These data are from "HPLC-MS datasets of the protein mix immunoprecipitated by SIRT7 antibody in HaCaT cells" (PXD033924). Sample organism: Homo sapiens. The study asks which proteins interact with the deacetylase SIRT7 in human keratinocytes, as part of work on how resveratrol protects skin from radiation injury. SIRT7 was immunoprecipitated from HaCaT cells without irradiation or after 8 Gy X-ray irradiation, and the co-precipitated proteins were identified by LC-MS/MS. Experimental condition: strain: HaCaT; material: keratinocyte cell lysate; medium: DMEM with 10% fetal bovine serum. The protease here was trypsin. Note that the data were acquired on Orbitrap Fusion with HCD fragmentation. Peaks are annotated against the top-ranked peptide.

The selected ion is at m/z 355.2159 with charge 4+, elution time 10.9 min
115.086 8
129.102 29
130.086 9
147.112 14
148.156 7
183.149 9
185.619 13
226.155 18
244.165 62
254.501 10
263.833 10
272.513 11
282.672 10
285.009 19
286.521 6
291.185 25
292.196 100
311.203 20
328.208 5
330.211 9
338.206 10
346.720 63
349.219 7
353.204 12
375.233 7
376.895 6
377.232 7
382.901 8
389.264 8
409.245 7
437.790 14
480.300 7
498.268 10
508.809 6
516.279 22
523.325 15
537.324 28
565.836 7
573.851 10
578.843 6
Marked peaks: 129.102 y1-H2O, 130.086 y1-NH3, 147.112 y1, 185.619 b3^2, 226.155 y2-H2O, 244.165 y2, 263.833 b7^3, 282.672 b5^2, 338.206 b6-NH3^2, 346.720 b6^2, 353.204 b3-NH3, 480.300 b9^2, 498.268 y6-H2O, 508.809 b10^2, 516.279 y6, 537.324 b11^2, 578.843 b12-H2O^2
Candidate: RGRPPKPLGGGTPK (confident, 99%)
Modifications: none
Monoisotopic mass: 1416.8314 Da
Mass error: +2.2 ppm
Protein: Sister chromatid cohesion protein PDS5 homolog B (PDS5B, Q9NTI5)
Protein positions: 1290-1303
Observed mass: 1416.834 Da
Residues the ladder does not order: R1-R3